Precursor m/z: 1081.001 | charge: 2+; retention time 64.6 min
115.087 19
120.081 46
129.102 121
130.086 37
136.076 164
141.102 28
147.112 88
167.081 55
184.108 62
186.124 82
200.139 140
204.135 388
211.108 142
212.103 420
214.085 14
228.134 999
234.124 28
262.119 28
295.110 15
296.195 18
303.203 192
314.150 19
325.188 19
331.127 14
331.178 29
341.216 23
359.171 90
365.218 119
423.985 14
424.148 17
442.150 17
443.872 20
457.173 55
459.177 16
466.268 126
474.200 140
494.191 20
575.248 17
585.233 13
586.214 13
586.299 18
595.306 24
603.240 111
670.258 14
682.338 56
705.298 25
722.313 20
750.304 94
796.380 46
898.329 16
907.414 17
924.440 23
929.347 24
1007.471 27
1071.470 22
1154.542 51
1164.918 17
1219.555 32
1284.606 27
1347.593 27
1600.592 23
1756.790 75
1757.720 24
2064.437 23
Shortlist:
* INIPNFDEFM(+15.99)QNSEYVGK (prob. 99%)
Modifications: oxidation on M10 | Molecular formula: C96H141N23O32S | Monoisotopic mass: 2159.9834 Da | Bond coverage: 12 of 17
Peak labels: 147.112 (y1), 204.135 (y2), 303.203 (y3), 466.268 (y4), 595.306 (y5), 682.338 (y6), 796.380 (y7), 924.440 (y8), 1071.470 (y9), 1347.593 (y11), 228.134 (b2), 341.216 (b3), 129.102 (y1-H2O), 130.086 (y1-NH3), 186.124 (y2-H2O), 907.414 (y8-NH3), 1007.471 (y9-CH4SO), 1154.542 (y10-CH4SO), 211.108 (b2-NH3), 1219.555 (b10-H2O), 200.139 (a2), 184.108 (int PN-CO), 212.103 (int PN), 234.124 (int NF-CO), 262.119 (int NF), 295.110 (int FM(+15.99)), 325.188 (int NIP), 331.127 (int NSE), 359.171 (int PNF), 474.200 (int PNFD), 603.240 (int PNFDE), 750.304 (int PNFDEF), 120.081 (immonium F), 136.076 (immonium Y)

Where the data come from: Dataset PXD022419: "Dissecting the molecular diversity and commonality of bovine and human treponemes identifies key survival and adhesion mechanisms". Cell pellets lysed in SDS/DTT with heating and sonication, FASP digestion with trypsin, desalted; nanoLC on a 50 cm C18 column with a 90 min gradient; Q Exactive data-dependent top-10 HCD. Recorded for this sample: material: cell pellet. Digestion: trypsin. The data come from Q Exactive.